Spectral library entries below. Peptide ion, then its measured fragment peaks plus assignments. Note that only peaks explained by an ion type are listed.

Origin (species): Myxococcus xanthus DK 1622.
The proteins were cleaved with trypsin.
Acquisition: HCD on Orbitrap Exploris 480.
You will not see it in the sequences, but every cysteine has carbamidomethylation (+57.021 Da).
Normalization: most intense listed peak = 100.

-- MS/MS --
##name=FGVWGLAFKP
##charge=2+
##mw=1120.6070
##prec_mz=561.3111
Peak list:
    peak 974.546 / 26 "y9"
    peak 917.532 / 17 "y8"
    peak 878.454 / 14 "b8"
    peak 818.458 / 100 "y7"
    peak 731.386 / 19 "b7"
    peak 703.391 / 32 "a7"
    peak 660.346 / 11 "b6"
    peak 632.371 / 51 "y6"
    peak 490.245 / 14 "b4"
    peak 462.268 / 26 "y4"
    peak 428.232 / 15 "internal WGLA"
    peak 401.218 / 12 "y7-NH3++"
    peak 391.237 / 15 "y3"
    peak 389.220 / 29 "internal GLAF"
    peak 357.192 / 12 "internal WGL"
    peak 347.208 / 12 "internal AFK"
    peak 304.166 / 25 "b3"
    peak 286.154 / 10 "b3-H2O"
    peak 276.171 / 40 "a3"
P(correct): 0.99

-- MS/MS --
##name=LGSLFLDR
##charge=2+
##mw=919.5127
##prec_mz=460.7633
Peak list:
    peak 807.436 / 100 "y7"
    peak 789.425 / 12 "y7-H2O"
    peak 750.414 / 47 "y6"
    peak 732.406 / 2 "y6-H2O"
    peak 663.383 / 25 "y5"
    peak 550.298 / 89 "y4"
    peak 533.273 / 3 "y4-NH3"
    peak 451.761 / 6 "p-H2O++"
    peak 405.213 / 2 "internal GSLF"
    peak 403.230 / 28 "y3"
    peak 395.215 / 6 "y7-H2O++"
    peak 386.203 / 3 "y3-NH3"
    peak 366.706 / 9 "y6-H2O++"
    peak 353.216 / 4 "b4-H2O"
    peak 332.195 / 2 "y5++"
    peak 290.146 / 7 "y2"
    peak 275.653 / 3 "y4++"
    peak 273.119 / 4 "y2-NH3"
    peak 261.159 / 3 "internal LF"
    peak 258.145 / 22 "b3"
P(correct): 0.99

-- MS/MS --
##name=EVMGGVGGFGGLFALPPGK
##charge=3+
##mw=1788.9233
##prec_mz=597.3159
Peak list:
    peak 1279.603 / 2 "b14"
    peak 1217.651 / 1 "y13"
    peak 1061.504 / 8 "b12"
    peak 1043.506 / 2 "b12-H2O"
    peak 956.558 / 5 "y10"
    peak 948.429 / 10 "b11"
    peak 930.424 / 4 "b11-H2O"
    peak 899.534 / 3 "y9"
    peak 842.509 / 1 "y8"
    peak 816.379 / 1 "b9-H2O"
    peak 729.430 / 20 "y7"
    peak 687.321 / 5 "b8"
    peak 669.301 / 3 "b8-H2O"
    peak 612.282 / 2 "b7-H2O"
    peak 582.363 / 13 "y6"
    peak 555.261 / 3 "b6-H2O"
    peak 511.323 / 12 "y5"
    peak 474.209 / 2 "b5"
    peak 456.187 / 6 "b5-H2O"
    peak 399.176 / 2 "b4-H2O"
    peak 398.240 / 100 "y4"
    peak 380.230 / 5 "y4-H2O"
    peak 375.202 / 1 "internal FGGL"
    peak 365.220 / 3 "y7++"
    peak 342.149 / 3 "b3-H2O"
    peak 332.197 / 2 "internal LFA"
    peak 301.187 / 17 "y3"
    peak 283.176 / 3 "y6-NH3++"
    peak 262.118 / 7 "internal GGF"
    peak 252.135 / 2 "internal PPG"
P(correct): 0.99

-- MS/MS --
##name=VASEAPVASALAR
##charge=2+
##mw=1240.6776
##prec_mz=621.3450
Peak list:
    peak 1071.590 / 15 "y11"
    peak 855.503 / 19 "y9"
    peak 784.468 / 100 "y8"
    peak 517.314 / 6 "y5"
    peak 458.225 / 6 "b5"
    peak 440.211 / 6 "b5-H2O"
    peak 392.738 / 17 "y8++"
    peak 387.187 / 6 "b4"
    peak 369.174 / 5 "b4-H2O"
    peak 359.158 / 10 "internal ASEA"
    peak 288.117 / 16 "internal ASE"
    peak 270.107 / 8 "internal ASE-H2O"
    peak 258.145 / 15 "b3"
P(correct): 0.99

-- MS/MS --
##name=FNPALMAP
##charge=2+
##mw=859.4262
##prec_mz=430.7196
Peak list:
    peak 728.349 / 14 "b7-NH3"
    peak 674.339 / 34 "b6"
    peak 657.303 / 36 "b6-NH3"
    peak 646.337 / 9 "a6"
    peak 599.326 / 10 "y6"
    peak 543.294 / 90 "b5"
    peak 526.266 / 86 "b5-NH3"
    peak 515.298 / 12 "a5"
    peak 413.226 / 35 "y4-H2O"
    peak 359.170 / 13 "b3"
    peak 262.119 / 100 "b2"
P(correct): 0.95